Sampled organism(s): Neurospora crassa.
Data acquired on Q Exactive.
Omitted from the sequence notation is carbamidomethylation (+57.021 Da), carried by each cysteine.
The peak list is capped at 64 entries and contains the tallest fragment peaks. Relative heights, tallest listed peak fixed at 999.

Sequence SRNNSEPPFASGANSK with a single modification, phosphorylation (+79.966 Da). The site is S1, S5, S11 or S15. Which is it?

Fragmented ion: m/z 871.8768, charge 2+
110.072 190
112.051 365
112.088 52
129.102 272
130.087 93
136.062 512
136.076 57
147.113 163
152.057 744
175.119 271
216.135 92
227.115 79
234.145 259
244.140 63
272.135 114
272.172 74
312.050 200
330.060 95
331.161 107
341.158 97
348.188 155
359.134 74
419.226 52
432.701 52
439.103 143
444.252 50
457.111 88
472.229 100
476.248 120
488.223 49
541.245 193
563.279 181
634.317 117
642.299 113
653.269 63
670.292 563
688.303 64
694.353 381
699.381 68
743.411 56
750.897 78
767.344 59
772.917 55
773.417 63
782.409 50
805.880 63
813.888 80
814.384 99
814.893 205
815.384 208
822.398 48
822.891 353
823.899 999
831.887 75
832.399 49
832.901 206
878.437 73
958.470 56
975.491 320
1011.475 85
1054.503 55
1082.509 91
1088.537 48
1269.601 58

Site assignment: S5 (SRNNS[Phospho]EPPFASGANSK). Take b(2) at 244.140 and b(4) at 472.229: this evidence fits S5 and not S1. The assignment to S5 agrees with y(6) at 563.279, y(7) at 634.317 and y(10) at 975.491, while the assignment to S11 does not. Looking at y(2) at 234.145, y(6) at 563.279 and y(10) at 975.491, the match is with S5, not with S15.

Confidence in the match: very strong, 99%
Fragment matches:
m/z 112.09: R-NH3 immonium
m/z 129.10: y(1)-H2O
m/z 130.09: y(1)-NH3
m/z 147.11: y(1)
m/z 216.14: y(2)-H2O
m/z 227.12: b(2)-NH3
m/z 234.15: y(2)
m/z 244.14: b(2)
m/z 331.16: y(3)-NH3
m/z 341.16: b(3)-NH3
m/z 348.19: y(3)
m/z 419.23: y(4)
m/z 432.70: b(8)-H3PO4++
m/z 472.23: b(4)
m/z 476.25: y(5)
m/z 541.25: b(5)-H3PO4
m/z 563.28: y(6)
m/z 634.32: y(7)
m/z 670.29: b(6)-H3PO4
m/z 767.34: b(7)-H3PO4
m/z 822.89: p-H3PO4++
m/z 878.44: y(9)
m/z 958.47: y(10)-NH3
m/z 975.49: y(10)
m/z 1011.48: b(9)-H3PO4
m/z 1082.51: b(10)-H3PO4